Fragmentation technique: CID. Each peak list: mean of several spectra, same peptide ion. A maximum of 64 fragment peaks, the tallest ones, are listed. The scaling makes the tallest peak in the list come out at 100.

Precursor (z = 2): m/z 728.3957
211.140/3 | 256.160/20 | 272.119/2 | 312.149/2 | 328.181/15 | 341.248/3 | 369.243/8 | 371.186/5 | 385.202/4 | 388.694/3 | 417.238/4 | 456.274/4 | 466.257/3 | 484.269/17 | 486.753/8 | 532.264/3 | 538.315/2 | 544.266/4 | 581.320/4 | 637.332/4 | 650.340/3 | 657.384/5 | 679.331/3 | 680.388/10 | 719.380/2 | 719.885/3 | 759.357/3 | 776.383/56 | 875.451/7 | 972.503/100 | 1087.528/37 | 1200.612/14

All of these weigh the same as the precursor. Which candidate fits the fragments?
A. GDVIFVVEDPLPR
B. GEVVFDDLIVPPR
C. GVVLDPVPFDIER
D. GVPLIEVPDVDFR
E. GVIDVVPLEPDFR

Answer: C

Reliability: secure
What each peak is:
972.503 y8+
776.383 y6+
1087.528 y9+
256.160 b3+
484.269 b5+
328.181 internal VLD
1200.612 y10+
680.388 b7+
369.243 b4+
486.753 y8++
875.451 y7+
456.274 a5+
417.238 y3+
581.320 b6+
544.266 y9++
679.331 y5+
719.885 p-H2O++ M+1
388.694 y6++
466.257 b5-H2O+
650.340 y11++
759.357 y6-NH3+
341.248 a4+
532.264 y4+
719.380 p-H2O++
312.149 internal DPV